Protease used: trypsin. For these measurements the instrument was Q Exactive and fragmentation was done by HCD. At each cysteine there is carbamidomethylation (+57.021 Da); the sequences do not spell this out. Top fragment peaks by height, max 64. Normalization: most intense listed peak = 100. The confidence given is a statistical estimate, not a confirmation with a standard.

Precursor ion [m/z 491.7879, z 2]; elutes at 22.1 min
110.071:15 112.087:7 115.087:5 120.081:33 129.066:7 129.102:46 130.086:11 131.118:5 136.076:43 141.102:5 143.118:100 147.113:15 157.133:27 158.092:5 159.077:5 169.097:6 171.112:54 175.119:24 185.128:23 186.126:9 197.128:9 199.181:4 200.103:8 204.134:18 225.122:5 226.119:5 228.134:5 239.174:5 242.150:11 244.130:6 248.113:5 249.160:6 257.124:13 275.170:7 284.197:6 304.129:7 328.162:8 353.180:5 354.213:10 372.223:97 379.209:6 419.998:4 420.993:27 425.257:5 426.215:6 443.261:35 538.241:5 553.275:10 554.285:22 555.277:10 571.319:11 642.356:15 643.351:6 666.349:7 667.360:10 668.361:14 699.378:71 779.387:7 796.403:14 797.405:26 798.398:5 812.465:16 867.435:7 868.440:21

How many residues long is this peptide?
11 residues long.

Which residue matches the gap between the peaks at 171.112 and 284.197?
Taking the difference yields 113.085, in agreement with leucine or isoleucine (L/I), residue mass 113.084.

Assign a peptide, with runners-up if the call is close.
  GILGAQAPAGK, 99%

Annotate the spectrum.
129.066 = int GA | 129.102 = y1-H2O | 130.086 = y1-NH3 | 141.102 = int AP-CO | 143.118 = a2 | 147.113 = y1 | 169.097 = int AP | 171.112 = b2 | 200.103 = int AQ | 204.134 = y2 | 226.119 = int PAG | 242.150 = int LGA | 257.124 = int GAQ | 275.170 = y3 | 284.197 = b3 | 328.162 = int GAQA | 354.213 = y4-H2O | 372.223 = y4 | 443.261 = y5 | 571.319 = y6 | 642.356 = y7 | 699.378 = y8 | 812.465 = y9

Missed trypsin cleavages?
None present.